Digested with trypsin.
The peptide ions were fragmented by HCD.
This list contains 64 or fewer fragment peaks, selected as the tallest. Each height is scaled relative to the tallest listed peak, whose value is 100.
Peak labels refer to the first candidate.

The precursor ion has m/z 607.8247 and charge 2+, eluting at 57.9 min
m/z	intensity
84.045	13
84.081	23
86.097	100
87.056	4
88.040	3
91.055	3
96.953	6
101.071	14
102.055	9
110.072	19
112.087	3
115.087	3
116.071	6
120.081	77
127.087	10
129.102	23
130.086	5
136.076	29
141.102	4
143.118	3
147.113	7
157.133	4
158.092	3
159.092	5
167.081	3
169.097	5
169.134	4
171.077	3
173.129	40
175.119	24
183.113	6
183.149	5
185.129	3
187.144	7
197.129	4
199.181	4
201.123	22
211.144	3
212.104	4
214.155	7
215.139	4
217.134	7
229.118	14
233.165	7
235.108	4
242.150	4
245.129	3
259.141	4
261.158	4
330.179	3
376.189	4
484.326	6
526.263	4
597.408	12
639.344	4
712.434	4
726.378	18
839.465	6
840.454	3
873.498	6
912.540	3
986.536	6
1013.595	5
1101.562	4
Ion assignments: 86.097 (imm L/I), 120.081 (imm F), 136.076 (imm Y), 175.119 (y1), 201.123 (a2), 726.378 (y6), 229.118 (b2), 233.165 (internal FL-CO), 839.465 (y7), 986.536 (y8), 526.263 (y4), 639.344 (y5), 1101.562 (y9), 376.189 (b3), 259.141 (y2-NH3), 261.158 (internal FL), 158.092 (y1-NH3), 88.040 (imm D), 112.087 (imm R-NH3)
Peptide call: IDFLSLSYTR, probability 99%
Modified residues: none; Matched intensity: 51%; Bonds covered: 7 of 9